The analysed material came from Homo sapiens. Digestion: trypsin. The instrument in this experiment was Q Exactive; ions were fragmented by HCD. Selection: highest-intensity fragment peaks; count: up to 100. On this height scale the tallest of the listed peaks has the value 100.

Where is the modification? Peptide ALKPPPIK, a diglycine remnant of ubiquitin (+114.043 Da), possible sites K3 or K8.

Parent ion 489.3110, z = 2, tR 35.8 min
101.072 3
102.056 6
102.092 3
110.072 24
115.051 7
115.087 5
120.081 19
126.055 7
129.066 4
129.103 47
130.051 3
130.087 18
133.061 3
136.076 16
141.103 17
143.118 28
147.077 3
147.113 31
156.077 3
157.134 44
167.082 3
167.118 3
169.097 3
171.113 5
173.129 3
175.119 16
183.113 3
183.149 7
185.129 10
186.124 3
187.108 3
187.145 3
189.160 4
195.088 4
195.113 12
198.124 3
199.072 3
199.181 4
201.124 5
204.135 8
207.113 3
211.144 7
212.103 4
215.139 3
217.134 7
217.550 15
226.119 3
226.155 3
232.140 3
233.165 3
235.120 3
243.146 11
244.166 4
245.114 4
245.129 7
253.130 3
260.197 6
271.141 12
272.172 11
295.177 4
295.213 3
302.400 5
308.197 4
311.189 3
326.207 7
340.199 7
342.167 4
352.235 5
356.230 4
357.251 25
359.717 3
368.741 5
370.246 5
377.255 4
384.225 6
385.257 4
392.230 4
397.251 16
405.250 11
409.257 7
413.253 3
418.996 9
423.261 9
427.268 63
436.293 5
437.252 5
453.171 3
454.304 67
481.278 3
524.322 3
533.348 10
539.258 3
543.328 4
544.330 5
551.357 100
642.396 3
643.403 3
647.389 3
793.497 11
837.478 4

Take b(3) at 427.268, y(4) at 454.304 and y(5) at 551.357: this evidence fits K3 and not K8. The peptide is ALK[GG]PPPIK; the site is K3.

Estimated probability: 0.99
Peaks accounted for: 129.103 is y(1)-H2O; 130.087 is y(1)-NH3; 147.113 is y(1); 157.134 is a(2); 167.118 is b(2)-H2O; 183.149 is internal PI-CO; 185.129 is b(2); 195.113 is internal PP; 211.144 is internal PI; 260.197 is y(2); 308.197 is internal PPI; 311.189 is b(5)^2; 340.199 is internal K[GG]P; 356.230 is internal LK[GG]; 357.251 is y(3); 359.717 is b(6)^2; 397.251 is y(6)^2; 405.250 is internal PPPI; 409.257 is b(3)-H2O; 427.268 is b(3); 436.293 is y(4)-H2O; 437.252 is internal K[GG]PP; 454.304 is y(4); 524.322 is b(4); 551.357 is y(5); 793.497 is y(6)